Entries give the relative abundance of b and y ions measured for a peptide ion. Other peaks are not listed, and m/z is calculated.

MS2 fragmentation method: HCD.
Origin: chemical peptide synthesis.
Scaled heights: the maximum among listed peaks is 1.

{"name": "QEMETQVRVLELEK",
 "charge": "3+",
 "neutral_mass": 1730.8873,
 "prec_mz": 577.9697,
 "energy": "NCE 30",
 "msms": [[1214.710, 0.019, "y_10"], [802.422, 0.151, "y_13++"], [793.398, 0.094, "b_13++"], [737.900, 0.755, "y_12++"], [728.877, 0.038, "b_12++"], [672.380, 0.906, "y_11++"], [631.366, 0.038, "y_5"], [607.859, 1.000, "y_10++"], [557.335, 0.226, "y_9++"], [518.282, 0.076, "y_4"], [493.306, 0.132, "y_8++"], [443.771, 0.038, "y_7++"], [389.239, 0.113, "y_3"], [389.149, 0.019, "b_3"], [276.155, 0.132, "y_2"], [258.108, 0.094, "b_2"], [147.113, 0.509, "y_1"]]}

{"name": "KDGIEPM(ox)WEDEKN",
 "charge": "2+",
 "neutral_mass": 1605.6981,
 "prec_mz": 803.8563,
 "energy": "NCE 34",
 "msms": [[1346.557, 0.080, "b_11"], [1102.487, 0.120, "b_9"], [1064.435, 0.480, "y_8"], [973.445, 0.120, "b_8"], [820.347, 0.240, "y_6"], [787.365, 0.240, "b_7"], [640.330, 0.080, "b_6"], [634.268, 0.240, "y_5"], [543.277, 1.000, "b_5"], [505.225, 0.240, "y_4"], [414.235, 0.240, "b_4"], [390.198, 0.280, "y_3"], [301.151, 0.160, "b_3"], [261.156, 0.760, "y_2"], [244.129, 0.920, "b_2"], [133.061, 0.160, "y_1"]]}

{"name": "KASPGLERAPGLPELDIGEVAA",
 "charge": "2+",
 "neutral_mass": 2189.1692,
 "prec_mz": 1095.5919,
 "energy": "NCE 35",
 "msms": [[1631.875, 0.020, "b_16"], [1516.848, 0.020, "b_15"], [1403.764, 0.050, "b_14"], [1177.669, 0.430, "b_12"], [1064.585, 0.080, "b_11"], [1051.068, 0.040, "b_21++"], [1015.549, 0.100, "b_20++"], [1013.515, 0.030, "y_10"], [1007.563, 0.030, "b_10"], [966.015, 0.310, "b_19++"], [952.510, 0.070, "y_19++"], [910.510, 0.140, "b_9"], [901.494, 0.230, "b_18++"], [872.983, 0.190, "b_17++"], [839.473, 0.100, "b_8"], [816.441, 1.000, "b_16++"], [758.928, 0.130, "b_15++"], [702.386, 0.240, "b_14++"], [683.372, 0.050, "b_7"], [637.864, 0.040, "b_13++"], [589.338, 0.140, "b_12++"], [559.309, 0.070, "y_6"], [554.330, 0.020, "b_6"], [532.796, 0.010, "b_11++"], [287.171, 0.230, "b_3"], [260.160, 0.040, "y_3"], [200.139, 0.130, "b_2"], [161.092, 0.060, "y_2"]]}

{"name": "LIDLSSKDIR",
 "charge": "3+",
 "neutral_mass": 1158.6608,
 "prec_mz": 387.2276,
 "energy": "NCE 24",
 "msms": [[933.500, 0.030, "y_8"], [818.473, 0.040, "y_7"], [705.389, 0.250, "y_6"], [618.357, 0.100, "y_5"], [531.325, 0.030, "y_4"], [523.796, 0.610, "y_9++"], [467.254, 1.000, "y_8++"], [409.740, 0.220, "y_7++"], [403.230, 0.040, "y_3"], [353.198, 0.160, "y_6++"], [342.202, 0.020, "b_3"], [309.682, 0.010, "y_5++"], [288.203, 0.120, "y_2"], [227.175, 0.060, "b_2"], [175.119, 0.030, "y_1"]]}

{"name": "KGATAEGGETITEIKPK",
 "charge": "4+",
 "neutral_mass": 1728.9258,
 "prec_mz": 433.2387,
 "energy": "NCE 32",
 "msms": [[929.567, 0.090, "y_8"], [902.421, 0.020, "b_10"], [828.519, 0.150, "y_7"], [801.374, 0.060, "b_9"], [715.435, 0.990, "y_6"], [672.331, 0.060, "b_8"], [651.351, 0.020, "y_12++"], [615.310, 0.040, "b_7"], [614.387, 0.270, "y_5"], [586.830, 0.100, "y_11++"], [558.288, 0.200, "b_6"], [529.808, 0.030, "y_9++"], [508.256, 0.020, "b_11++"], [485.345, 0.280, "y_4"], [465.287, 0.100, "y_8++"], [429.246, 1.000, "b_5"], [414.763, 0.070, "y_7++"], [372.261, 0.330, "y_3"], [358.208, 0.440, "b_4"], [310.527, 0.010, "y_8+++"], [308.158, 0.070, "b_7++"], [307.697, 0.010, "y_5++"], [279.648, 0.070, "b_6++"], [257.161, 0.160, "b_3"], [244.166, 0.700, "y_2"], [243.176, 0.030, "y_4++"], [239.150, 0.060, "y_6+++"], [186.124, 0.050, "b_2"], [147.113, 0.250, "y_1"]]}

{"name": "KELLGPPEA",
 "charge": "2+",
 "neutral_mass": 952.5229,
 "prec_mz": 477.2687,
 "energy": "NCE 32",
 "msms": [[864.483, 0.150, "b_8"], [735.440, 0.010, "b_7"], [638.387, 0.350, "b_6"], [583.309, 0.020, "y_6"], [541.334, 1.000, "b_5"], [484.313, 0.180, "b_4"], [470.225, 0.140, "y_5"], [413.203, 0.260, "y_4"], [371.229, 0.130, "b_3"], [368.224, 0.030, "b_7++"], [319.697, 0.130, "b_6++"], [316.150, 0.280, "y_3"], [271.171, 0.020, "b_5++"], [258.145, 0.090, "b_2"], [219.098, 0.020, "y_2"]]}

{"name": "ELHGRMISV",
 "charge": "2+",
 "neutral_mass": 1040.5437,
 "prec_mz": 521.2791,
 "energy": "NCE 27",
 "msms": [[924.472, 0.032, "b_8"], [837.440, 0.097, "b_7"], [799.424, 0.226, "y_7"], [724.356, 0.048, "b_6"], [662.365, 0.403, "y_6"], [462.740, 0.210, "b_8++"], [456.758, 0.113, "y_8++"], [419.224, 0.145, "b_7++"], [400.216, 1.000, "y_7++"], [380.193, 0.129, "b_3"], [362.682, 0.048, "b_6++"], [243.134, 0.032, "b_2"], [205.118, 0.177, "y_2"], [118.086, 0.048, "y_1"]]}

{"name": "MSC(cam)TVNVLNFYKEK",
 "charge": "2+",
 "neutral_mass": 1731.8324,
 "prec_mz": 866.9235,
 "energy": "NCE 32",
 "msms": [[1354.737, 0.213, "y_11"], [1253.689, 0.340, "y_10"], [1154.620, 1.000, "y_9"], [1040.578, 0.298, "y_8"], [941.509, 0.958, "y_7"], [828.425, 0.340, "y_6"], [801.403, 0.170, "y_13++"], [757.887, 0.170, "y_12++"], [714.382, 0.234, "y_5"], [567.314, 0.298, "y_4"], [480.158, 0.170, "b_4"], [404.250, 0.255, "y_3"], [276.155, 0.064, "y_2"], [219.080, 0.106, "b_2"], [147.113, 0.085, "y_1"]]}

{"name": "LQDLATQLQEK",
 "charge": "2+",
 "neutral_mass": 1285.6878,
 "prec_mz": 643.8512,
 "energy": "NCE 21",
 "msms": [[1173.611, 0.020, "y_10"], [1140.589, 0.040, "b_10"], [1045.552, 1.000, "y_9"], [1011.547, 0.040, "b_9"], [930.525, 0.180, "y_8"], [883.488, 0.050, "b_8"], [817.441, 0.490, "y_7"], [770.404, 0.050, "b_7"], [746.404, 0.430, "y_6"], [645.357, 0.130, "y_5"], [642.346, 0.060, "b_6"], [587.309, 0.200, "y_10++"], [541.298, 0.170, "b_5"], [523.280, 0.020, "y_9++"], [517.298, 0.120, "y_4"], [470.261, 0.200, "b_4"], [404.214, 0.120, "y_3"], [357.177, 0.340, "b_3"], [276.155, 0.100, "y_2"], [242.150, 0.800, "b_2"], [147.113, 0.060, "y_1"]]}

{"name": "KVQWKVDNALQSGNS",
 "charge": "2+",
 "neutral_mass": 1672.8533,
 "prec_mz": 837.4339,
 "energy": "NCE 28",
 "msms": [[1545.766, 0.080, "y_14"], [1454.775, 0.090, "b_13"], [1446.697, 0.110, "y_13"], [1318.639, 0.210, "y_12"], [1310.722, 0.520, "b_11"], [1182.663, 1.000, "b_10"], [1132.559, 0.200, "y_11"], [1069.579, 0.480, "b_9"], [1004.464, 0.080, "y_10"], [998.542, 0.140, "b_8"], [884.499, 0.300, "b_7"], [790.369, 0.100, "y_8"], [784.913, 0.890, "b_14++"], [773.386, 0.100, "y_14++"], [769.472, 0.340, "b_6"], [727.891, 0.240, "b_13++"], [699.380, 0.450, "b_12++"], [676.326, 0.060, "y_7"], [670.404, 0.440, "b_5"], [655.864, 0.580, "b_11++"], [605.289, 0.170, "y_6"], [591.835, 0.190, "b_10++"], [542.309, 0.310, "b_4"], [492.205, 0.620, "y_5"], [364.146, 0.490, "y_4"], [356.229, 0.350, "b_3"], [277.114, 0.070, "y_3"], [228.171, 0.150, "b_2"], [220.093, 0.210, "y_2"]]}

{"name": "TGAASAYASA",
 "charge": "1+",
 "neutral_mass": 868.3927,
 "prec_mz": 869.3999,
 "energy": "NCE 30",
 "msms": [[693.320, 0.269, "b_8"], [622.283, 0.654, "b_7"], [459.220, 0.885, "b_6"], [411.187, 0.192, "y_4"], [388.183, 0.481, "b_5"], [301.151, 1.000, "b_4"], [248.124, 0.135, "y_3"], [230.114, 0.942, "b_3"], [177.087, 0.231, "y_2"], [159.076, 0.442, "b_2"]]}

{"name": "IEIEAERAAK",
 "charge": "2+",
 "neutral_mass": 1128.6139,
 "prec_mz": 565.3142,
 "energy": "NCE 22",
 "msms": [[1016.537, 0.100, "y_9"], [983.516, 0.280, "b_9"], [912.479, 0.060, "b_8"], [887.495, 0.630, "y_8"], [841.441, 0.020, "b_7"], [774.410, 0.440, "y_7"], [685.340, 0.080, "b_6"], [645.368, 0.300, "y_6"], [574.331, 0.110, "y_5"], [556.298, 0.180, "b_5"], [508.772, 0.260, "y_9++"], [492.261, 0.020, "b_9++"], [485.261, 0.080, "b_4"], [456.743, 0.060, "b_8++"], [445.288, 0.160, "y_4"], [444.251, 1.000, "y_8++"], [356.218, 0.140, "b_3"], [289.187, 0.020, "y_3"], [243.134, 0.680, "b_2"], [218.150, 0.050, "y_2"], [147.113, 0.180, "y_1"]]}